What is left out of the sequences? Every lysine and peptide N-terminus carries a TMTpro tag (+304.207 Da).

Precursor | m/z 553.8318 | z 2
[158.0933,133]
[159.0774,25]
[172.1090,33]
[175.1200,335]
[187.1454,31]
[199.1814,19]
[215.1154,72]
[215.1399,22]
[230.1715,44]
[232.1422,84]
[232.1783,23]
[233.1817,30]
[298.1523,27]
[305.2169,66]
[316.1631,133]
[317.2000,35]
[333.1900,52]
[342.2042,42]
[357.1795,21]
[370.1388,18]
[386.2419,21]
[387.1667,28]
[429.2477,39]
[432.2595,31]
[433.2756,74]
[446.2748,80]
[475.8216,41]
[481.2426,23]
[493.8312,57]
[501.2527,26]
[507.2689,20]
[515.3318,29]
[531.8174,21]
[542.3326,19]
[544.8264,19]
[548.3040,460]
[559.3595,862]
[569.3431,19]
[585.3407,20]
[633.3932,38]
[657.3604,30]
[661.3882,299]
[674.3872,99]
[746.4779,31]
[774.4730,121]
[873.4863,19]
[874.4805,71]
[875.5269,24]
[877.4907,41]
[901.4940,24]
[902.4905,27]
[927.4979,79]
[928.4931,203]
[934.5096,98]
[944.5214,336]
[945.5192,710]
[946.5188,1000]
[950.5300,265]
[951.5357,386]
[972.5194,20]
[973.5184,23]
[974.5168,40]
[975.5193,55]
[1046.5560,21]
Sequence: QDILTGR [0.99]
Modifications: only the fixed ones; Formula: C41[13C]7H84N12[15N]2O15; Monoisotopic mass: 1105.6416 Da; Precursor mass error: +6.7 ppm; From protein: Tyrosine-protein phosphatase non-receptor type 4 (Ptpn4, Q9WU22); Position in protein: 132-138; Order not shown by the fragments: none
Fragment matches: 158.09 y1-17; 159.08 int. TG; 175.12 y1; 187.15 int. LT-28; 215.12 y2-17; 215.14 int. LT; 232.14 y2; 305.22 whole tag; 316.16 y3-17; 333.19 y3; 342.20 int. DIL; 429.25 y4-17; 433.28 b1; 446.27 y4; 542.33 y5-17; 544.83 prec-18(2+); 548.30 b2; 559.36 y5; 633.39 a3; 657.36 y6-17; 661.39 b3; 674.39 y6; 746.48 a4; 774.47 b4; 875.53 b5

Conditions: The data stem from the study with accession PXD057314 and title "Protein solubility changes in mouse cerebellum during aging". Source species: Mus musculus. Sample conditions: run type: fraction series; material: cerebellum; fraction: 64. The sample was digested using trypsin. Instrument: Orbitrap Exploris 480 (fragmentation by HCD).